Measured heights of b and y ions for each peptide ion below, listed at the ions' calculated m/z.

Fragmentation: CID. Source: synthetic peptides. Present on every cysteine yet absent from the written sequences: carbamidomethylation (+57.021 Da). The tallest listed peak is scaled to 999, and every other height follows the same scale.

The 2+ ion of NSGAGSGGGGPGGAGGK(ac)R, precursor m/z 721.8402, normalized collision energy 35
259.1037 120 b(3)+
330.1408 110 b(4)+
345.2245 70 y(2)+
387.1623 30 b(5)+
399.7145 20 y(9)++
402.2459 150 y(3)+
459.2674 729 y(4)+
474.1943 50 b(6)+
485.2467 40 y(12)++
528.7627 50 y(13)++
530.3045 220 y(5)+
531.2158 80 b(7)+
557.2734 280 y(14)++
587.3260 260 y(6)+
588.2372 90 b(8)+
592.7920 290 y(15)++
621.3027 999 y(16)++
644.3475 100 y(7)+
645.2587 100 b(9)+
664.8187 420 y(17)++
702.2802 120 b(10)+
741.4002 699 y(8)+
798.4217 529 y(9)+
799.3329 170 b(11)+
855.4431 370 y(10)+
856.3544 210 b(12)+
912.4646 450 y(11)+
913.3759 210 b(13)+
969.4861 729 y(12)+
984.4130 160 b(14)+
1041.4344 50 b(15)+
1056.5181 290 y(13)+
1098.4559 30 b(16)+
1113.5396 569 y(14)+
1184.5767 70 y(15)+
1241.5981 40 y(16)+
1268.5614 160 b(17)+

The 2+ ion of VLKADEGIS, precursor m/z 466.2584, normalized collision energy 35
213.1598 180 b(2)+
219.1339 20 y(2)+
276.1554 20 y(3)+
328.6843 10 b(6)++
341.2547 190 b(3)+
357.1951 30 b(7)++
405.1980 160 y(4)+
412.2918 30 b(4)+
413.7371 999 b(8)++
416.7242 10 y(8)++
520.2249 20 y(5)+
527.3188 70 b(5)+
591.2620 70 y(6)+
656.3614 90 b(6)+
713.3828 440 b(7)+
719.3570 559 y(7)+
826.4669 609 b(8)+
832.4411 40 y(8)+

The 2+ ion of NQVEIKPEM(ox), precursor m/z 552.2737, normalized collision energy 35
243.1088 380 b(2)+
342.1772 350 b(3)+
381.6888 20 y(6)++
392.1486 150 y(3)+
405.2294 10 b(7)++
431.2230 20 y(7)++
469.7507 20 b(8)++
471.2198 170 b(4)+
495.2522 50 y(8)++
520.2436 509 y(4)+
584.3038 200 b(5)+
633.3276 280 y(5)+
712.3988 60 b(6)+
762.3702 799 y(6)+
861.4387 999 y(7)+
938.4942 40 b(8)+

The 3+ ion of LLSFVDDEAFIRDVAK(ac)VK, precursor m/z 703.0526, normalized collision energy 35
227.1754 30 b(2)+
429.2638 10 y(7)++
559.3400 10 y(9)++
560.3442 10 b(5)+
594.8586 10 y(10)++
659.3799 30 y(11)++
675.3712 10 b(6)+
716.8934 20 y(12)++
774.4069 70 y(13)++
823.9410 170 y(14)++
897.4753 100 y(15)++
940.9913 999 y(16)++
997.5333 30 y(17)++

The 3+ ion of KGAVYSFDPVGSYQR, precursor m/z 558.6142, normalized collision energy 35
175.1190 70 y(1)+
186.1237 20 b(2)+
233.6241 10 y(3)++
277.1401 20 y(4)++
303.1775 40 y(2)+
305.6508 40 y(5)++
355.1850 20 y(6)++
356.2292 70 b(4)+
377.2001 20 b(7)++
403.7114 569 y(7)++
434.7136 210 b(8)++
461.2249 110 y(8)++
466.2408 150 y(3)+
483.2400 589 b(9)++
519.2925 569 b(5)+
532.7742 549 b(10)++
534.7591 110 y(9)++
553.2729 60 y(4)+
578.2751 40 y(10)++
604.8010 60 b(12)++
606.3246 60 b(6)+
610.2944 999 y(5)+
659.8068 40 y(11)++
686.3326 50 b(13)++
709.3628 100 y(6)+
744.8595 30 y(13)++
750.3619 100 b(14)++
753.3930 210 b(7)+
773.3702 60 y(14)++
806.4155 100 y(7)+
868.4199 470 b(8)+
921.4424 30 y(8)+
965.4727 80 b(9)+
1064.5411 30 b(10)+

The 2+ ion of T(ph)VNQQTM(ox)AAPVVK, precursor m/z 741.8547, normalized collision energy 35
246.1812 70 y(2)+
345.2496 10 y(3)+
395.1326 10 b(3)+
442.3024 999 y(4)+
513.3395 140 y(5)+
523.1912 30 b(4)+
544.7921 120 y(10)++
584.3766 120 y(6)+
601.8135 579 y(11)++
651.2498 60 b(5)+
731.4120 60 y(7)+
832.4597 170 y(8)+
899.3329 20 b(7)+
960.5182 90 y(9)+
970.3700 20 b(8)+
1041.4071 150 b(9)+
1088.5769 80 y(10)+
1202.6198 30 y(11)+
1237.5283 30 b(11)+
1336.5967 50 b(12)+